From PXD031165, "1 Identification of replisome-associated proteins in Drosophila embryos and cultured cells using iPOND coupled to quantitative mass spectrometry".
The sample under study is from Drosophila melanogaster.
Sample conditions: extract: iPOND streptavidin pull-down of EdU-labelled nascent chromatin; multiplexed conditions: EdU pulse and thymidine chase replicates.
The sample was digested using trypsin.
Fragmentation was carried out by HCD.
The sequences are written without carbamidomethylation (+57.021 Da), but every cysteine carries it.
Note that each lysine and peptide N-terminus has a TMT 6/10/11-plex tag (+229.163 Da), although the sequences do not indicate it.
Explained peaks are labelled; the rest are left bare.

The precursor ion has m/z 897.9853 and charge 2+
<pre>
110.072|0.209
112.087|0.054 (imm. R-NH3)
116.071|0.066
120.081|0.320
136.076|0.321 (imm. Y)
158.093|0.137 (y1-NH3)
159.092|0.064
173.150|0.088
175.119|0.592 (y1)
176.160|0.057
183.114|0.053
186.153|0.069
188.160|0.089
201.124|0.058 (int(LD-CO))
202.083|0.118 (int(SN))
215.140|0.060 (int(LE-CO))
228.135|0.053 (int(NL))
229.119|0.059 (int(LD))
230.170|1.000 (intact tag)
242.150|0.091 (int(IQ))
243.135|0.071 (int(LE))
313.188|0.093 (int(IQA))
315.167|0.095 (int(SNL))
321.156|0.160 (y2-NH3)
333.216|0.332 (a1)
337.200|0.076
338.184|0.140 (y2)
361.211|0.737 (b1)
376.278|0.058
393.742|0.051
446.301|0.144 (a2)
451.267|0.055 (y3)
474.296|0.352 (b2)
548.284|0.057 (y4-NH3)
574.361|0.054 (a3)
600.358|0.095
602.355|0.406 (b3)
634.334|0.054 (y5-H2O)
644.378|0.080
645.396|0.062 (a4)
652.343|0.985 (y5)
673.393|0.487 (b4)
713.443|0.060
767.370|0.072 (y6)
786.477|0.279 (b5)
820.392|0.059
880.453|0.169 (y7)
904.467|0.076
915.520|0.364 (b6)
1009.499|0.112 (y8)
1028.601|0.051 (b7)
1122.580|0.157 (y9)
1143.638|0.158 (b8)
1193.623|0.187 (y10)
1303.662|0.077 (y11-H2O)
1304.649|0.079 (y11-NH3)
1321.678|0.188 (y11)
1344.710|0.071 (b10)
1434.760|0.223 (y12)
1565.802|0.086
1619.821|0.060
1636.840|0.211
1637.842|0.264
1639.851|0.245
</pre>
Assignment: MIQALELDSNLYR (very strong, 99%)
Mods: only the fixed ones | Elemental formula: C76[13C]4H132N19[15N]O24S | Theoretical neutral mass: 1793.9549 Da | Error: +0.7 ppm | Share of listed intensity explained: 79% | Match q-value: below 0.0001 | Neutral mass: 1793.956 Da | Residues whose order the peaks leave open: S9-N10